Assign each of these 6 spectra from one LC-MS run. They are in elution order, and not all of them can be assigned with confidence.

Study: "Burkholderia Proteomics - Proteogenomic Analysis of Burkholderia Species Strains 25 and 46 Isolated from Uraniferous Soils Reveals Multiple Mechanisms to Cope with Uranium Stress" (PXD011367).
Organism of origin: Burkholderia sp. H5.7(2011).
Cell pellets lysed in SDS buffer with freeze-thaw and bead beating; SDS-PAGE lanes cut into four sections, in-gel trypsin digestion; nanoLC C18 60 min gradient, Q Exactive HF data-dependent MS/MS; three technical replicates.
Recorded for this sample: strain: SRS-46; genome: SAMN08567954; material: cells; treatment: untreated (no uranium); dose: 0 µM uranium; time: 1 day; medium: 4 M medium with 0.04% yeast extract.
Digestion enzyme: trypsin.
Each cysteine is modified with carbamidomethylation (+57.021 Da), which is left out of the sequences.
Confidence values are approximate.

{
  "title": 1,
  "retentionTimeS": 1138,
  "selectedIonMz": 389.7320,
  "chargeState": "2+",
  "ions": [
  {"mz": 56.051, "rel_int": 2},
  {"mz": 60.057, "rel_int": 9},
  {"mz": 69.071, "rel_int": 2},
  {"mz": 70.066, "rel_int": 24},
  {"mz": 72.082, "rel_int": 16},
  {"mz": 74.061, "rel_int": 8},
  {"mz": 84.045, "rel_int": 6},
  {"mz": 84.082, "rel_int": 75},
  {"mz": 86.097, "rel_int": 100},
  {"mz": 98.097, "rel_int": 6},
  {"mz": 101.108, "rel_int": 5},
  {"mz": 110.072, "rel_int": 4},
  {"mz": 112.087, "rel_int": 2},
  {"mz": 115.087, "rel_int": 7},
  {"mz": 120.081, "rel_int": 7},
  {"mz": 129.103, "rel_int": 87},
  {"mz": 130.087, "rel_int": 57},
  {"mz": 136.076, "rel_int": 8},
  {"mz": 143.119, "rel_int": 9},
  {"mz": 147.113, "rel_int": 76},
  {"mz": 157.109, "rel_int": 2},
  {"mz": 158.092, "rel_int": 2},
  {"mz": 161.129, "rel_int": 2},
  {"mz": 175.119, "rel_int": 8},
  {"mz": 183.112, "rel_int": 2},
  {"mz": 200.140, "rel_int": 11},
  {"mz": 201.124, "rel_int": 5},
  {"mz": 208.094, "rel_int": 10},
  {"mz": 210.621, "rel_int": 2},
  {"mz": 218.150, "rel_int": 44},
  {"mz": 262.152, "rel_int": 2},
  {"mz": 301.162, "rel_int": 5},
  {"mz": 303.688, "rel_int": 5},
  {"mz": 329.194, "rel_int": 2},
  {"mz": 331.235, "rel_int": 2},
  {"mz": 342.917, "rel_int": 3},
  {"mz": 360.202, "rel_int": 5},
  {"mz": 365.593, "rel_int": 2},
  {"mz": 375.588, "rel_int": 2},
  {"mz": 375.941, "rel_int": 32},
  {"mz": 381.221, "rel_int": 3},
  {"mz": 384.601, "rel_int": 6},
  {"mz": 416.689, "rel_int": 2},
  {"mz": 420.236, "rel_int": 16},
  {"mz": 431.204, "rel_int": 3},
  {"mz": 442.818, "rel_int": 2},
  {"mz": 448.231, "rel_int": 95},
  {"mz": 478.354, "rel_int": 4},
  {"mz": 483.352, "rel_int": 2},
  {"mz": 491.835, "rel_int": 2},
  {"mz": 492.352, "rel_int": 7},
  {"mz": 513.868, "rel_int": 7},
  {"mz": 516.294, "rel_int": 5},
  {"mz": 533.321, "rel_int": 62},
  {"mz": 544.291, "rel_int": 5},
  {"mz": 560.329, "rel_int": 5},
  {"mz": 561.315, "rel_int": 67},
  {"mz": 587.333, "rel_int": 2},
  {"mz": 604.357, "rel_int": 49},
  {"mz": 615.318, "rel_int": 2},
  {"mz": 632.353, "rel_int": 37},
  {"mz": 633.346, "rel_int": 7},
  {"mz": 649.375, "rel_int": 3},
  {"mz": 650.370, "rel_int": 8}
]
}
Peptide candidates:
1. RGSFIAK, probability 0.60
2. none of these, probability 0.40
Fragment assignments: 86.097 immonium L/I | 448.231 b_4 | 129.103 y_1-H2O | 147.113 y_1 | 84.082 immonium K-NH3 | 561.315 b_5 | 533.321 a_5 | 130.087 y_1-NH3 | 604.357 a_6 | 218.150 y_2 | 632.353 b_6 | 420.236 a_4 | 200.140 y_2-H2O | 120.081 immonium F | 101.108 immonium K | 301.162 b_3 | 544.291 b_5-NH3 | 201.124 y_2-NH3 | 381.221 prec-NH3 2+ | 431.204 b_4-NH3 | 112.087 immonium R-NH3 | 331.235 y_3

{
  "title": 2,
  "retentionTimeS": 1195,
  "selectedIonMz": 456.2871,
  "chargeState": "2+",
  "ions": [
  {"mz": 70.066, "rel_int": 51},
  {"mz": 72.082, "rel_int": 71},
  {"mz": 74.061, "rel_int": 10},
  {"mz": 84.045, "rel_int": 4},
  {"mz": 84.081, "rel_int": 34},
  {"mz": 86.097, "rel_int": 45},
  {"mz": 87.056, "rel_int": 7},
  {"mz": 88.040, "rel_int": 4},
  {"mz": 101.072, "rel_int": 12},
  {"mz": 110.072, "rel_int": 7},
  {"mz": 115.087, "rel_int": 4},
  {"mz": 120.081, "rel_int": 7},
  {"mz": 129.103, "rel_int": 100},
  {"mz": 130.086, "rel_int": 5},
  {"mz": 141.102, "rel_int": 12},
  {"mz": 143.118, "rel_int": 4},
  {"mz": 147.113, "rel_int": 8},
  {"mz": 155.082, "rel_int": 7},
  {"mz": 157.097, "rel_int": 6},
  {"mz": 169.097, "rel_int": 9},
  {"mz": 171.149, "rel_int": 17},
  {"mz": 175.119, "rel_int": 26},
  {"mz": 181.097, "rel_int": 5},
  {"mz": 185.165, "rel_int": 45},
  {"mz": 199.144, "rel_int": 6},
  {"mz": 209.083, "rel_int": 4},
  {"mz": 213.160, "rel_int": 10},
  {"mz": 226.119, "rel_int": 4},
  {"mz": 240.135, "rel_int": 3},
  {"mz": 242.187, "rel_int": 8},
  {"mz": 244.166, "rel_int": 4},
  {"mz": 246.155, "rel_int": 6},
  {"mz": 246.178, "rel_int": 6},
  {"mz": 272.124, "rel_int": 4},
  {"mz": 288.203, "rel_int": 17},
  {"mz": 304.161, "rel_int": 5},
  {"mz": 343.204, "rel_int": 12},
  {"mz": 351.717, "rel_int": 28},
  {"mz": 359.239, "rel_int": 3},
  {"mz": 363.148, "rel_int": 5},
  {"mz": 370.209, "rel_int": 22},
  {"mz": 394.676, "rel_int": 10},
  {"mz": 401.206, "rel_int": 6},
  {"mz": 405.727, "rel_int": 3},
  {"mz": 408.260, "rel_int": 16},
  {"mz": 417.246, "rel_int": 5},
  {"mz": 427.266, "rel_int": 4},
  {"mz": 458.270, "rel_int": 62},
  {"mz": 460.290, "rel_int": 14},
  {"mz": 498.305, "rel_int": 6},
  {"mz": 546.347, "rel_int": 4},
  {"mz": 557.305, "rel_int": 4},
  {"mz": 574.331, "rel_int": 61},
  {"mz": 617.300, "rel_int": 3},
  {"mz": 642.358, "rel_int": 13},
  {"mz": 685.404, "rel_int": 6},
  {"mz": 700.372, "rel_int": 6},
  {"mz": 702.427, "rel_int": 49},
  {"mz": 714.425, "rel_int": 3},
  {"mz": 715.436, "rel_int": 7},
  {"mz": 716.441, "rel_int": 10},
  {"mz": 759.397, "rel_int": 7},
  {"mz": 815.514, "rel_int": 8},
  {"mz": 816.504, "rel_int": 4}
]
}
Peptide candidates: unassigned

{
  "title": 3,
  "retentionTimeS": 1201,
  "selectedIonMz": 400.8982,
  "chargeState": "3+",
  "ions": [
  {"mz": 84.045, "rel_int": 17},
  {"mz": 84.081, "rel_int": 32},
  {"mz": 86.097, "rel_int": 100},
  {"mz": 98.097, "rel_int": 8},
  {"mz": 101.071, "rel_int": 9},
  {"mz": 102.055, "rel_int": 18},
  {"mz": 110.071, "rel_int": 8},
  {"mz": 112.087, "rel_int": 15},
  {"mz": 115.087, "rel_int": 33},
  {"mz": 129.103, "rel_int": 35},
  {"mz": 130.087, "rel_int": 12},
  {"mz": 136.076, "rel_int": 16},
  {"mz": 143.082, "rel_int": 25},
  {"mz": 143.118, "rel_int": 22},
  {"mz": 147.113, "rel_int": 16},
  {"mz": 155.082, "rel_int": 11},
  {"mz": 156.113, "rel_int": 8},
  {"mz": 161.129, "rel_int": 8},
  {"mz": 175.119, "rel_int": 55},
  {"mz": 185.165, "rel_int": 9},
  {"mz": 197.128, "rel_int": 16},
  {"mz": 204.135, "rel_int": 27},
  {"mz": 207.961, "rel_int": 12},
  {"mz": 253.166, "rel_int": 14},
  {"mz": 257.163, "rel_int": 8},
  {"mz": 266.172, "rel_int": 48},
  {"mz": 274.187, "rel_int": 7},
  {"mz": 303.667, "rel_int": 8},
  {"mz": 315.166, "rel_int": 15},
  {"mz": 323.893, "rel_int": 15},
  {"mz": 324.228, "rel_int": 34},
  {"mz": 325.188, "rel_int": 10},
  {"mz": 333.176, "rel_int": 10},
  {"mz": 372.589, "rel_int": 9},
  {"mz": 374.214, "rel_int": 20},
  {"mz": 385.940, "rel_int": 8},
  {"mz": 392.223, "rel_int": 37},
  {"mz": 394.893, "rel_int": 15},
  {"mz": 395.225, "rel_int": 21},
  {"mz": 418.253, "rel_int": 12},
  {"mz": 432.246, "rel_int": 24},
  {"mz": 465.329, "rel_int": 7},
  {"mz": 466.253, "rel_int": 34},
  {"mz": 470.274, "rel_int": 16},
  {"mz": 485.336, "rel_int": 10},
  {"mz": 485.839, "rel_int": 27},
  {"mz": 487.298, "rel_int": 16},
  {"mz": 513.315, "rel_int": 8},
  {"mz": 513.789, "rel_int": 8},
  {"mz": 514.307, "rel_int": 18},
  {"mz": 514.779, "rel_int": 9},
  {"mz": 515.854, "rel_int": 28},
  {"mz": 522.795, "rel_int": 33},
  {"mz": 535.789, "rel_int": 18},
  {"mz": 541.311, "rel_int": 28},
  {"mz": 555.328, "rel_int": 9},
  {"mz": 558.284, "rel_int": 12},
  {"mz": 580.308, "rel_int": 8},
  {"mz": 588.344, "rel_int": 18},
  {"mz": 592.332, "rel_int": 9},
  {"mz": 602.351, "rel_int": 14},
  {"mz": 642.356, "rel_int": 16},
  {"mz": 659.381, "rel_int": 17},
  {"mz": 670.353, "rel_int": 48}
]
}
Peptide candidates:
1. LREAAEISRR, probability 0.80
2. none of these, probability 0.20
Fragment assignments: 86.097 immonium L/I | 175.119 y_1 | 670.353 b_6 | 266.172 y_4 2+ | 392.223 b_7 2+ | 466.253 y_8 2+ | 115.087 internal AA-CO | 541.311 b_5 | 143.082 internal AA | 395.225 prec-NH3 3+ | 535.789 y_9-NH3 2+ | 514.307 y_4-NH3 | 102.055 immonium E | 84.045 immonium E-H2O | 642.356 a_6 | 470.274 b_4 | 394.893 prec-H2O 3+ | 112.087 immonium R-NH3 | 253.166 b_2-NH3 | 418.253 y_3 | 513.789 b_9 2+ | 513.315 a_5

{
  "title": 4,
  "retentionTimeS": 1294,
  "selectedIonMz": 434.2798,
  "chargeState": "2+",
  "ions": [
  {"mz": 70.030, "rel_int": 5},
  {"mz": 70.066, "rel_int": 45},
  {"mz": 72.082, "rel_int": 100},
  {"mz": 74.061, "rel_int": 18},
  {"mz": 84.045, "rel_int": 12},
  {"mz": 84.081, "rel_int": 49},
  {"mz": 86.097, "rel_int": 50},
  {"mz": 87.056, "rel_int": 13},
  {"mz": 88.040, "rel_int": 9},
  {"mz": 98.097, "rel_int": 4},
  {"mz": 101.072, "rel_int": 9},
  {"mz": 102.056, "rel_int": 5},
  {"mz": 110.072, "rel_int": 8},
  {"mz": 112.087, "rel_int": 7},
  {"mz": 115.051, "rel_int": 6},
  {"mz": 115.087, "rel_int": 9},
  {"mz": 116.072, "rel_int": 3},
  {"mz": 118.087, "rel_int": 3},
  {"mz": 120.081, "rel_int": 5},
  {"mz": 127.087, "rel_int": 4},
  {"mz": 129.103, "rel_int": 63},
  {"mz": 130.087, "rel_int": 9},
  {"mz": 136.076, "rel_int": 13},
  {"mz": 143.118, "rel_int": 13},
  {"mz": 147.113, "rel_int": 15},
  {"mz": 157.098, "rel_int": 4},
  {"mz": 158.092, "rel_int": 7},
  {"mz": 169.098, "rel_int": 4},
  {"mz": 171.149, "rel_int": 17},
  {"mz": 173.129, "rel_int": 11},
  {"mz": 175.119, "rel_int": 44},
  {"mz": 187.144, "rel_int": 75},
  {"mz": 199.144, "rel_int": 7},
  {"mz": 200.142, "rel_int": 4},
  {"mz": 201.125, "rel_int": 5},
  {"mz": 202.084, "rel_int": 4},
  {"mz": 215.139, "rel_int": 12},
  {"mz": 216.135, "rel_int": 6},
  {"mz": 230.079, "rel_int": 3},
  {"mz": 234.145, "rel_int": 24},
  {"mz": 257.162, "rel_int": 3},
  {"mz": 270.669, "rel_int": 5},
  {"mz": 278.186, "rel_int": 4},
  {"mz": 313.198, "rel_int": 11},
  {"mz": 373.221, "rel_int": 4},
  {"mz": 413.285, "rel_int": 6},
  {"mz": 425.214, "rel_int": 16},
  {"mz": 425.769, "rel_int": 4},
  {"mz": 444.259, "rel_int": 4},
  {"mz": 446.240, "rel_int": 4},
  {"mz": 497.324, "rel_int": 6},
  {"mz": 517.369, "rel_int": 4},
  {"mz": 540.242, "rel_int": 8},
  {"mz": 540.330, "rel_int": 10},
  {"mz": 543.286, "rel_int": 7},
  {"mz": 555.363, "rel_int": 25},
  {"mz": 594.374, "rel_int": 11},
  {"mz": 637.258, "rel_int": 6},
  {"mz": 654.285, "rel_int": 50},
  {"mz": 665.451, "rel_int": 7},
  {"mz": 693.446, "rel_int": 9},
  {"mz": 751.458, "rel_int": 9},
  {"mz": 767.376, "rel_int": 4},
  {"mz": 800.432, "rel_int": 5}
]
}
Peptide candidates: no peptide assigned

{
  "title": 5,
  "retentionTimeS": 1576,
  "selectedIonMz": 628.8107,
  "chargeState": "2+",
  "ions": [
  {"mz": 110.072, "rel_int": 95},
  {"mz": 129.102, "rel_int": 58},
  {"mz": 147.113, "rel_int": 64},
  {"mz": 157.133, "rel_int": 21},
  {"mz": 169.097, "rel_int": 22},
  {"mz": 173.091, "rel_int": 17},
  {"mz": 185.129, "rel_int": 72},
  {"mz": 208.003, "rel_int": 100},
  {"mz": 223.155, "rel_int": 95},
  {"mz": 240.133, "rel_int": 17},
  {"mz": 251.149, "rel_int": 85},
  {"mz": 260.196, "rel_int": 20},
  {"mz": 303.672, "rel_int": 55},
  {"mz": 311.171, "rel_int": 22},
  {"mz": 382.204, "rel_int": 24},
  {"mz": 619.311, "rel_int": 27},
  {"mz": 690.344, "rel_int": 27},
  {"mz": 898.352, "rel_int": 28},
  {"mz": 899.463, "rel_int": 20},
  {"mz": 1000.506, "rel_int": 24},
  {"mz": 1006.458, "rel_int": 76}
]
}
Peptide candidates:
1. HLSNDSDEVLK, probability 0.90
Backbone bonds with an ion: 4 of 10
Stretches of unproven order: H1-L2, S3-E8
Fragment assignments: 223.155 a_2 | 110.072 immonium H | 251.149 b_2 | 1006.458 y_9 | 147.113 y_1 | 129.102 y_1-H2O | 898.352 b_8 | 260.196 y_2

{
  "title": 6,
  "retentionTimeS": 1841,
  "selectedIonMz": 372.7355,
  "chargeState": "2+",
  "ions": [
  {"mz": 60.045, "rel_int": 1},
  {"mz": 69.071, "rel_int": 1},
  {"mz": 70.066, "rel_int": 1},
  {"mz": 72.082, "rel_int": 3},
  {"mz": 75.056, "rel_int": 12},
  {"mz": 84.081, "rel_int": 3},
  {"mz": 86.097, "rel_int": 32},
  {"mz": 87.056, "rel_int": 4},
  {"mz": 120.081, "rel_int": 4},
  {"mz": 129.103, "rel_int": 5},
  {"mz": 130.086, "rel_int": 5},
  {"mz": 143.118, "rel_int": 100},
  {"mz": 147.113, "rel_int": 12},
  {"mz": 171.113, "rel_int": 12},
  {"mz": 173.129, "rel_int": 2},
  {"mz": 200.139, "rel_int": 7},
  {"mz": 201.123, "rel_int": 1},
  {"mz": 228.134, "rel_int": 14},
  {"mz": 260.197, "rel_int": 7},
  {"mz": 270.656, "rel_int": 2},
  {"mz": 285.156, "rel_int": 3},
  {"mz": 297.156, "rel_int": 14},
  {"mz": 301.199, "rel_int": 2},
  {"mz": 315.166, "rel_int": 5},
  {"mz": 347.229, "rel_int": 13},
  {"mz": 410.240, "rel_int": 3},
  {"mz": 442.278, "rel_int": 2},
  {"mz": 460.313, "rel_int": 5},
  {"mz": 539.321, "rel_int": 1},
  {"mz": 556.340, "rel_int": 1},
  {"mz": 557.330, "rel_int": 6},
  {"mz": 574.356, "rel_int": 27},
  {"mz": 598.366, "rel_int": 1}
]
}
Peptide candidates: no peptide assigned